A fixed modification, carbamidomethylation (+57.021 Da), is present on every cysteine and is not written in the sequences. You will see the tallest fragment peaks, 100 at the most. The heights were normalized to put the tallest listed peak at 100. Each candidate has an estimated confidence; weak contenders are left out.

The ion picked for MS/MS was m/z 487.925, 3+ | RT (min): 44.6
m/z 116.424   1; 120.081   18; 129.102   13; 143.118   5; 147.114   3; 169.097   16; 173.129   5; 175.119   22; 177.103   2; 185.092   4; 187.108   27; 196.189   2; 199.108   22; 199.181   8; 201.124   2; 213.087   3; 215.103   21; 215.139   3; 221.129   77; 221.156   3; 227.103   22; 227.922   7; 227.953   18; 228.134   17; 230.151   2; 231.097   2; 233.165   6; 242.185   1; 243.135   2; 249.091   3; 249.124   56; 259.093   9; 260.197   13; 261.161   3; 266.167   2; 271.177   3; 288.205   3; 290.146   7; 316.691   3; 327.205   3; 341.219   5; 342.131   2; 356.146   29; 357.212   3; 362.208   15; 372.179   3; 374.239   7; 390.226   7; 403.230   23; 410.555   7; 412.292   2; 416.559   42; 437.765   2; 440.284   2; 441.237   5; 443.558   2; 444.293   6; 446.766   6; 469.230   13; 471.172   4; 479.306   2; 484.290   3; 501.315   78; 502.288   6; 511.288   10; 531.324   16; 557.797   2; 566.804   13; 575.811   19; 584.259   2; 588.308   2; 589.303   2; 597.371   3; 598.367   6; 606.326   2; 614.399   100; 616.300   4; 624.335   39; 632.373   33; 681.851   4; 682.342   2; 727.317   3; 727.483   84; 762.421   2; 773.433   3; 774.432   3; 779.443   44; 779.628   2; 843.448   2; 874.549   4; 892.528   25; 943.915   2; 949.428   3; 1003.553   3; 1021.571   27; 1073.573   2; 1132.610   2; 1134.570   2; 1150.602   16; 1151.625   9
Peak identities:
y1: 175.119
y2: 290.146
y3: 403.230
y4: 531.324
y4^2: 266.167
y5: 632.373
y5^2: 316.691
y6: 779.443
y6^2: 390.226
y7: 892.528
y7^2: 446.766
y8: 1021.571
y8^2: 511.288
y9: 1150.602
y9^2: 575.811
y10^2: 624.335
y10^3: 416.559
y11^2: 681.851
b2: 215.103
y6-NH3: 762.421
y7-H2O^2: 437.765
y8-H2O: 1003.553
y8-H2O^2: 502.288
y9-H2O: 1132.610
y9-H2O^2: 566.804
a2: 187.108
int(DPE): 342.131
int(PEE): 356.146
int(KLD): 357.212
int(LFT): 362.208
int(EEL): 372.179
int(PEEL): 469.230
int(DPEE): 471.172
int(PEELF): 616.300
immonium F: 120.081
Leading candidate: VDPEELFTKLDR
Confidence: 0.99
Also possible: -
Formula: C65H104N16O22 | Theoretical neutral mass: 1460.7511 Da | Matched intensity: 42% | Precursor neutral mass: 1460.753 Da

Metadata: Organisms in this study: Mus musculus and Heterocephalus glaber. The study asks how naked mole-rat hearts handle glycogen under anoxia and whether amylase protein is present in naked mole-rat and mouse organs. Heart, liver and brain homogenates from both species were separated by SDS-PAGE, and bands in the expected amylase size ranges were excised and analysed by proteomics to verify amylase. Experimental condition: extract: in-gel tryptic digest. Cleavage enzyme: trypsin. The peptide ions were fragmented by HCD; the mass spectrometer was Orbitrap Exploris 480.